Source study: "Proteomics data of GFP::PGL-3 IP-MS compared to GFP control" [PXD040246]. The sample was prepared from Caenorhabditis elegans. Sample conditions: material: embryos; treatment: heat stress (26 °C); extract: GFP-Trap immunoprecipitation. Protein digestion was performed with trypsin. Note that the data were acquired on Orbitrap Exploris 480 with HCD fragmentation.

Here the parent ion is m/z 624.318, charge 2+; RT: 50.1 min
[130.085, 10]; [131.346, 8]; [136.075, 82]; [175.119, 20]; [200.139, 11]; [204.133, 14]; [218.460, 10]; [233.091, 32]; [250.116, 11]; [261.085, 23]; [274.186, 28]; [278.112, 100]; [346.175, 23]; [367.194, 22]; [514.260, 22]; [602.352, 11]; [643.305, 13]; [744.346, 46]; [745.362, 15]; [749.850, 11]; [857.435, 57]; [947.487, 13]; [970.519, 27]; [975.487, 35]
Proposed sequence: YNIITEFYGK
Confidence in the match: 99%
Monoisotopic mass: 1246.6234 Da | Bond coverage: 7 of 9 | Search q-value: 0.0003 | Source protein: Pumilio domain-containing protein 12 (puf-12, Q09622) | Residues: 381-390 | Species: Caenorhabditis elegans | Neutral mass: 1246.621 Da
Annotation: 278.112 -> b2, 136.075 -> Imm-Y, 857.435 -> y7, 744.346 -> y6, 970.519 -> y8, 261.085 -> b2-NH3, 367.194 -> y3, 514.260 -> y4, 204.133 -> y2, 643.305 -> y5, 250.116 -> a2, 130.085 -> y1-NH3